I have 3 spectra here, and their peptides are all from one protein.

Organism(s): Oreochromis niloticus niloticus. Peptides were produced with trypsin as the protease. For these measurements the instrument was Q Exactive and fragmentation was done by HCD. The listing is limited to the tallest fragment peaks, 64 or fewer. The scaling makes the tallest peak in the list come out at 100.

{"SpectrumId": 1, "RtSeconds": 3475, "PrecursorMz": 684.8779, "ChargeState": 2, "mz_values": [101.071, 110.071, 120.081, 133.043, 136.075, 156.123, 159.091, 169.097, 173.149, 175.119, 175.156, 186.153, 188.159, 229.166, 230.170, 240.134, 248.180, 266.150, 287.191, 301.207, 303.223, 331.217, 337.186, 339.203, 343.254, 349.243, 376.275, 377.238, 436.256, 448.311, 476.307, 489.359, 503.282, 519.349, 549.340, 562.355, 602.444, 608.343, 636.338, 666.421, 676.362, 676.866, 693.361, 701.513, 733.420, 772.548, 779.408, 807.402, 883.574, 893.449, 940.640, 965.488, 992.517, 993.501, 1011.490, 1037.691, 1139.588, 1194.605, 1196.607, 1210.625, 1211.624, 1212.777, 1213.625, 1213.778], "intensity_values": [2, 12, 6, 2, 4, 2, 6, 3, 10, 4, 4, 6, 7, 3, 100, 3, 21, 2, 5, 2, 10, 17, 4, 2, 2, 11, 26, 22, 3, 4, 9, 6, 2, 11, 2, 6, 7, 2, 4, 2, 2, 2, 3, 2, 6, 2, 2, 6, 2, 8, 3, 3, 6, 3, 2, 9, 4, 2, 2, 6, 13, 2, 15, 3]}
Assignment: [TMT6plex]-FVC[Carbamidomethyl]GNWK[TMT6plex]
Confidence in the match: near certain, 99%
Lower-ranked matches: none found
Fragment assignments: 230.170 [tag ion] | 376.275 [y1+] | 377.238 [b1+] | 349.243 [a1+] | 476.307 [b2+] | 893.449 [y5+] | 562.355 [y2+] | 807.402 [b5+] | 992.517 [y6+] | 733.420 [y4+] | 159.091 [W immonium] | 120.081 [F immonium] | 448.311 [a2+] | 636.338 [b3+] | 693.361 [b4+] | 779.408 [a5+] | 608.343 [a3+] | 676.866 [p-NH3++ 13C] | 676.362 [p-NH3++] | 133.043 [C(cam) immonium]

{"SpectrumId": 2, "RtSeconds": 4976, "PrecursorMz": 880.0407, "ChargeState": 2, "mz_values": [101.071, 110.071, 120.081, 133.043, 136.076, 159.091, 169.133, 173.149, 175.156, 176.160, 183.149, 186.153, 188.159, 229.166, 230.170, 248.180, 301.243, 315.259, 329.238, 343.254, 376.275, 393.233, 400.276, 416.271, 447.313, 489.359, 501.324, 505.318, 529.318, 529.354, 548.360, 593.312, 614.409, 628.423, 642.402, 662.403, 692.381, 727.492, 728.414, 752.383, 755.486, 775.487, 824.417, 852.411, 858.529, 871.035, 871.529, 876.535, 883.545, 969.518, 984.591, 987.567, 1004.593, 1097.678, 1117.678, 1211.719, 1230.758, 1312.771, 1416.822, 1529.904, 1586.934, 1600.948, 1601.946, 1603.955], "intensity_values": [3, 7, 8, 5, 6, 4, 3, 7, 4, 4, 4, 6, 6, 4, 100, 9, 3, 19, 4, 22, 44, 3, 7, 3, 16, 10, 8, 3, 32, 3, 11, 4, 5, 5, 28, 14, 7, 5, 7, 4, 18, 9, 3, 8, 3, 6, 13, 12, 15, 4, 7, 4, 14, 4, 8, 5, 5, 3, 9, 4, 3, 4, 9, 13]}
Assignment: [TMT6plex]-IGELIQTLNTAK[TMT6plex]
Confidence in the match: near certain, 99%
Lower-ranked matches: none found
Fragment assignments: 230.170 [tag ion] | 376.275 [y1+] | 529.318 [b3+] | 642.402 [b4+] | 343.254 [b1+] | 315.259 [a1+] | 755.486 [b5+] | 447.313 [y2+] | 883.545 [b6+] | 662.403 [y4+] | 1004.593 [y7+] | 871.529 [p-NH3++] | 876.535 [y6+] | 548.360 [y3+] | 1416.822 [y11+] | 775.487 [y5+] | 501.324 [a3+] | 1117.678 [y8+] | 400.276 [b2+] | 984.591 [b7+] | 871.035 [p-H2O++] | 1230.758 [y9+] | 614.409 [a4+] | 1211.719 [b9+] | 727.492 [a5+] | 987.567 [y7-NH3+] | 1097.678 [b8+] | 1312.771 [b10+] | 858.529 [y6-H2O+] | 101.071 [Q immonium]

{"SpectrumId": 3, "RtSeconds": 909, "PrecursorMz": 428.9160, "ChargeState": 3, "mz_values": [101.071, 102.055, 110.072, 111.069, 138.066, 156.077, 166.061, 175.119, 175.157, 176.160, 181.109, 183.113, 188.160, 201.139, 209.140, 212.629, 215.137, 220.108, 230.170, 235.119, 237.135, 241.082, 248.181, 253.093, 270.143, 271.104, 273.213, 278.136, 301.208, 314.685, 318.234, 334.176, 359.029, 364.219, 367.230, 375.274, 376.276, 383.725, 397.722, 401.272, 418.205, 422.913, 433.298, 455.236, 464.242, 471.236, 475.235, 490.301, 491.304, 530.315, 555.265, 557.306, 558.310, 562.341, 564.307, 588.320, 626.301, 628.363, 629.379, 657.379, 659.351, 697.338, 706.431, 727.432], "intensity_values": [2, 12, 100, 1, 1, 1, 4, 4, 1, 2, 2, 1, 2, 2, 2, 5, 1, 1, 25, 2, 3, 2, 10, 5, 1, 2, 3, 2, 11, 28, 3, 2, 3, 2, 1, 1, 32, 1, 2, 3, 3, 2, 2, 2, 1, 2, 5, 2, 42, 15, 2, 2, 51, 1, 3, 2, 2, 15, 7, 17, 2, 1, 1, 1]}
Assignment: [TMT6plex]-AQEVHDK[TMT6plex]
Confidence in the match: very likely, 95%
Lower-ranked matches: none found
Fragment assignments: 110.072 [H immonium] | 558.310 [b3+] | 491.304 [y2+] | 376.276 [y1+] | 314.685 [y3++] | 230.170 [tag ion] | 657.379 [b4+] | 628.363 [y3+] | 530.315 [a3+] | 102.055 [E immonium] | 301.208 [b1+] | 629.379 [a4+] | 253.093 [int. HD] | 237.135 [int. VH] | 273.213 [a1+] | 401.272 [a2+] | 364.219 [y4++] | 101.071 [Q immonium] | 455.236 [b6++] | 397.722 [b5++] | 209.140 [int. VH-CO] | 422.913 [p-H2O+++] | 727.432 [y4+]

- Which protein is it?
  Triosephosphate isomerase (TPI1, A0A669F7U7).

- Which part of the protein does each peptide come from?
  FVCGNWK (6-12), IGELIQTLNTAK (20-31), AQEVHDK (180-186).

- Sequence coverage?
  Coverage by residue: 26 of 247 (11%).